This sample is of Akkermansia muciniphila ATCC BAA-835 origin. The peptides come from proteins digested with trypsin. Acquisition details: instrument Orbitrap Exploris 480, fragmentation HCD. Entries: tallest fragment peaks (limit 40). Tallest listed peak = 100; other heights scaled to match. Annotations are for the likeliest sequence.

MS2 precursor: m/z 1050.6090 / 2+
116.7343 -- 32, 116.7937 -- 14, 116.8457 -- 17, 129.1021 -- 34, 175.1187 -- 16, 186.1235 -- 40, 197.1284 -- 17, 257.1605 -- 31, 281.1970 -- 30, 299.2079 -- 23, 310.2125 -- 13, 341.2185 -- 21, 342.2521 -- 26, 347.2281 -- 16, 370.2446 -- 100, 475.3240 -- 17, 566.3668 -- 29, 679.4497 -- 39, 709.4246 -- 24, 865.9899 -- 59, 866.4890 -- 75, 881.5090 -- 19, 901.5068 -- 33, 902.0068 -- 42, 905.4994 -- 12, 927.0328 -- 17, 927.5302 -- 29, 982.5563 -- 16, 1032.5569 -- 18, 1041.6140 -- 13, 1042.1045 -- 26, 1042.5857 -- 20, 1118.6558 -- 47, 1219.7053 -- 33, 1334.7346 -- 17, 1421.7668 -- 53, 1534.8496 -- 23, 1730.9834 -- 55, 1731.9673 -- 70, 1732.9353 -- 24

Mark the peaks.
ion	m/z
b4+	370.2446
y16++ isotope	866.4890
y16++	865.9899
y16+	1730.9834
y13+	1421.7668
y10+	1118.6558
y17++ isotope	902.0068
b2+	186.1235
b7+	679.4497
y1-H2O+	129.1021
y17++	901.5068
y11+	1219.7053
b3-H2O+	281.1970
b18++ isotope	927.5302
b6+	566.3668
a4+	342.2521
y6+	709.4246
y14+	1534.8496
b3+	299.2079
b9+	881.5090
y12+	1334.7346
b18++	927.0328
y4+	475.3240
internal PV	197.1284
b10+	982.5563
y3+	347.2281
internal PVI	310.2125

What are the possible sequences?
GKIAPVISDTPVNVSFKVTK
Assignment confidence: near certain, 99%
Competing matches: none close

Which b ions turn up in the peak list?
b2, b3, b4, b6, b7, b9, b10 and b18.

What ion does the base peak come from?
m/z 370.2446 corresponds to b4+, i.e. the first 4 residues (GKIA), charge 1+.